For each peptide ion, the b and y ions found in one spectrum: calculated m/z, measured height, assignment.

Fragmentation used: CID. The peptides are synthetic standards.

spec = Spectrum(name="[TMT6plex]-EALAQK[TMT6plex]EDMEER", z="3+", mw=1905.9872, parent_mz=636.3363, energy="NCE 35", mz_values=[304.162, 359.213, 430.250, 543.334, 550.347, 564.245, 583.290, 614.371, 647.319, 672.382, 679.272, 682.838, 737.902, 739.380, 742.430, 774.898, 802.424, 808.314, 866.945], intensity_values=[13.0, 6.0, 5.0, 7.0, 11.0, 36.0, 3.0, 23.0, 2.0, 100.0, 6.0, 6.0, 19.0, 7.0, 3.0, 14.0, 58.0, 2.0, 57.0], label=["y2", "b1", "b2", "b3", "b6²⁺", "y4", "y7²⁺", "b4", "y8²⁺", "b8²⁺", "y5", "y9²⁺", "b9²⁺", "y10²⁺", "b5", "y11²⁺", "b10²⁺", "y6", "b11²⁺"])

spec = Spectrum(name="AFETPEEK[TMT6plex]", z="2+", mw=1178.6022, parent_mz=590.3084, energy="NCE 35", mz_values=[219.113, 348.155, 366.210, 376.276, 416.734, 449.203, 481.256, 505.318, 546.256, 554.790, 634.361, 675.298, 731.414, 804.341, 832.461, 961.504], intensity_values=[12.0, 9.0, 20.0, 77.0, 24.0, 44.0, 11.0, 33.0, 11.0, 6.0, 4.0, 8.0, 100.0, 27.0, 20.0, 8.0], label=["b2", "b3", "y4²⁺", "y1", "y5²⁺", "b4", "y6²⁺", "y2", "b5", "y7²⁺", "y3", "b6", "y4", "b7", "y5", "y6"])

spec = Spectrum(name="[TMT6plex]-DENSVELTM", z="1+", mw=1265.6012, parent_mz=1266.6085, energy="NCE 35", mz_values=[474.240, 588.283, 675.315, 774.383, 903.426, 1016.510, 1117.557], intensity_values=[6.0, 9.0, 20.0, 31.0, 100.0, 89.0, 49.0], label=["b2", "b3", "b4", "b5", "b6", "b7", "b8"])

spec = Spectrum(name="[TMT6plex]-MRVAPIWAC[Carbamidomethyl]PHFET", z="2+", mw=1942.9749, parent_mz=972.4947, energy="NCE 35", mz_values=[396.177, 431.182, 517.312, 533.235, 542.320, 577.839, 616.380, 629.290, 630.288, 657.854, 664.808, 687.417, 706.381, 714.342, 774.910, 784.470, 790.319, 792.393, 848.444, 861.356, 897.554, 912.966, 1047.435, 1083.633, 1154.671, 1160.519, 1257.572, 1314.701, 1328.609, 1427.678, 1548.813], intensity_values=[3.0, 1.0, 2.0, 6.0, 2.0, 5.0, 3.0, 6.0, 14.0, 11.0, 2.0, 14.0, 3.0, 14.0, 42.0, 5.0, 7.0, 4.0, 41.0, 10.0, 19.0, 100.0, 9.0, 11.0, 20.0, 1.0, 11.0, 25.0, 1.0, 4.0, 2.0], label=["y3", "y7²⁺", "b2", "y4", "b7²⁺", "b8²⁺", "b3", "y10²⁺", "y5", "b9²⁺", "y11²⁺", "b4", "b10²⁺", "y12²⁺", "b11²⁺", "b5", "y6", "y13²⁺", "b12²⁺", "y7", "b6", "b13²⁺", "y8", "b7", "b8", "y9", "y10", "b9", "y11", "y12", "b11"])

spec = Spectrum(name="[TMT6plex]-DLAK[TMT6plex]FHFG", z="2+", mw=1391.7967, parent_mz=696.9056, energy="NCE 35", mz_values=[345.197, 360.167, 432.750, 443.792, 458.281, 507.235, 517.326, 524.811, 529.318, 585.855, 659.390, 864.493, 886.576, 935.530, 1033.645, 1048.614, 1170.703], intensity_values=[21.0, 4.0, 2.0, 9.0, 7.0, 5.0, 17.0, 4.0, 8.0, 100.0, 68.0, 6.0, 11.0, 8.0, 9.0, 15.0, 1.0], label=["b1", "y3", "y5²⁺", "b4²⁺", "b2", "y4", "b5²⁺", "y7²⁺", "b3", "b6²⁺", "b7²⁺", "y5", "b4", "y6", "b5", "y7", "b6"])